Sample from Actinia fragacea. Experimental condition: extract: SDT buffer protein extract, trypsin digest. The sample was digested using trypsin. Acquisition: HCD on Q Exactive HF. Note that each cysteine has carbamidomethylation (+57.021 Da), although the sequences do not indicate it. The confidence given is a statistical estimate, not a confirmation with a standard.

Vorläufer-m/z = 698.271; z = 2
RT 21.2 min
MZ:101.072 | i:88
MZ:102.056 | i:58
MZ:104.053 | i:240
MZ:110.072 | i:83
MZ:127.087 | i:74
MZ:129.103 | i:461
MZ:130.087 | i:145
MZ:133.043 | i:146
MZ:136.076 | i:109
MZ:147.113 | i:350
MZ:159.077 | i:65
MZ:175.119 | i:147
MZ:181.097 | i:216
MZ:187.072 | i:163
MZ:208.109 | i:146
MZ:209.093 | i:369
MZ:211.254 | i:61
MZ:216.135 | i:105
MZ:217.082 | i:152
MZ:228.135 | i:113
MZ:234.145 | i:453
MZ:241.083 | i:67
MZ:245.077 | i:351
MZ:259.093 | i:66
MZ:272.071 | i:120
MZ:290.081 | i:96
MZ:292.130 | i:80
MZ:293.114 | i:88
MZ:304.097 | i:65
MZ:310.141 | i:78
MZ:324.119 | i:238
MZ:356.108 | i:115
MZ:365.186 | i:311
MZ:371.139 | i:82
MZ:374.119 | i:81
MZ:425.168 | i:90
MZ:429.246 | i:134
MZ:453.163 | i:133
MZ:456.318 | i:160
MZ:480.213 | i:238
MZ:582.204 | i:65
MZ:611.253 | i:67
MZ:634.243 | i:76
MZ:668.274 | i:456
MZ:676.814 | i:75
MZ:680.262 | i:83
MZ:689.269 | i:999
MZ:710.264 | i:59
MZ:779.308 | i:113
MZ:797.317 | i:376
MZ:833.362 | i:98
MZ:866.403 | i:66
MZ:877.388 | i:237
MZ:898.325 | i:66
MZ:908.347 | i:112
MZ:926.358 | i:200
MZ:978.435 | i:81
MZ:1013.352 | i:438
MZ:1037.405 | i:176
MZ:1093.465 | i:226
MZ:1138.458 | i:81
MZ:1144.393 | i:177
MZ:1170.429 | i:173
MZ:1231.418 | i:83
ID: QPDEEEGMDMSK (confidence 0.90)
Modified residues: none; Molecular formula: C54H86N14O25S2; Theoretical neutral mass: 1394.5330 Da; Intensity explained: 73%; Bonds covered: 10 of 11; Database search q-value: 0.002; Stretches of unproven order: D3-E4
Annotation: 147.113 y1; 234.145 y2; 365.186 y3; 480.213 y4; 611.253 y5; 668.274 y6; 797.317 y7; 926.358 y8; 1170.429 y10; 634.243 y11(2+); 129.103 y1-18; 130.087 y1-17; 216.135 y2-18; 779.308 y7-18; 908.347 y8-18; 208.109 b2-18; 209.093 b2-17; 324.119 b3-17; 453.163 b4-17; 582.204 b5-17; 710.264 b6-18; 898.325 b8-18; 1013.352 b9-18; 1144.393 b10-18; 1231.418 b11-18; 101.072 a1; 689.269 precursor-18(2+); 159.077 int EG-28; 187.072 int EG; 217.082 int DE-28; 241.083 int EE-18; 245.077 int DE; 259.093 int EE; 304.097 int GMD; 356.108 int DEE-18; 374.119 int DEE; 102.056 immonium E; 104.053 immonium M